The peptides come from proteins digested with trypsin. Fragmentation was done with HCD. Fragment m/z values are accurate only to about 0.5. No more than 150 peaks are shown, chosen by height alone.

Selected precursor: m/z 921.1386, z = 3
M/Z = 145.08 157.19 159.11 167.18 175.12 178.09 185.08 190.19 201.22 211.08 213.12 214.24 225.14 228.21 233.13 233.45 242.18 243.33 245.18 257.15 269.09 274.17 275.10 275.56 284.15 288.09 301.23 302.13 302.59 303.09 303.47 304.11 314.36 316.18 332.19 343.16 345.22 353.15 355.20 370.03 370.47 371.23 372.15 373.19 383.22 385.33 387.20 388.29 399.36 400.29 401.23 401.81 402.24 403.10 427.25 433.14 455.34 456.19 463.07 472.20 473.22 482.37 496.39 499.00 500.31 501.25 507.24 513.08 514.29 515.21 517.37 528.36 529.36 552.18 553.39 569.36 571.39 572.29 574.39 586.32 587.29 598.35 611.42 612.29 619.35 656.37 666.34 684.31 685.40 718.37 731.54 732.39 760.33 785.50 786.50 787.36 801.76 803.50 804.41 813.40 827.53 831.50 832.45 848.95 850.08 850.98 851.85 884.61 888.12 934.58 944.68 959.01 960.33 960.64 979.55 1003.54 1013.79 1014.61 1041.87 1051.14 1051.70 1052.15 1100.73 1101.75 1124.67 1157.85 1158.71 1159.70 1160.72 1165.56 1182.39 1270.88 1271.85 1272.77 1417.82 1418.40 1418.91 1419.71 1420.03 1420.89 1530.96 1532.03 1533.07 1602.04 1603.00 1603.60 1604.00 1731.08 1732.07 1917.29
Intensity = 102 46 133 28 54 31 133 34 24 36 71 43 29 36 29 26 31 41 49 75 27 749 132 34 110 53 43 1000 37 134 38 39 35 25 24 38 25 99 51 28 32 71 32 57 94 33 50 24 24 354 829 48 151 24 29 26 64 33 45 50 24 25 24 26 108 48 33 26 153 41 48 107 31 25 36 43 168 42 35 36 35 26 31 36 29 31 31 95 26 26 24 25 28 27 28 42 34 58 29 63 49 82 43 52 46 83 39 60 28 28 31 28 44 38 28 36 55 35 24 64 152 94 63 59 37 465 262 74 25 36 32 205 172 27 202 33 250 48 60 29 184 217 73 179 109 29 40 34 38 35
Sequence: [+57.0215]-DEVLFPSWEALFLGSEGWLKPGAR
Est. probability: 45%
Runners-up: DE[+57.0215]VLFPSWEALFLGSEGWLKPGAR, probability 15%; D[+57.0215]EVLFPSWEALFLGSEGWLKPGAR, probability 10%
Too few site-determining ions to place the modification firmly.
Interpreted peaks (top candidate):
175.12 y(1)
400.29 y(4)
528.36 y(5)
827.53 y(7)
884.61 y(8)
1100.73 y(10)
1157.85 y(11)
1270.88 y(12)
1417.82 y(13)
1530.96 y(14)
1602.04 y(15)
1051.14 y(19)^2
1124.67 y(20)^2
302.13 b(2)
401.23 b(3)
514.29 b(4)
831.50 b(14)^2
157.19 y(1)-H2O
228.21 y(2)-H2O
284.15 b(2)-H2O
1052.15 b(18)-H2O^2
145.08 a(1)
274.17 a(2)
373.19 a(3)
383.22 b(3)-H2O or y(4)-NH3
159.11 imm(W)
515.21 b(4) iso1
529.36 y(5) iso1
1158.71 y(11) iso1
1271.85 y(12) iso1
1532.03 y(14) iso1
1603.00 y(15) iso1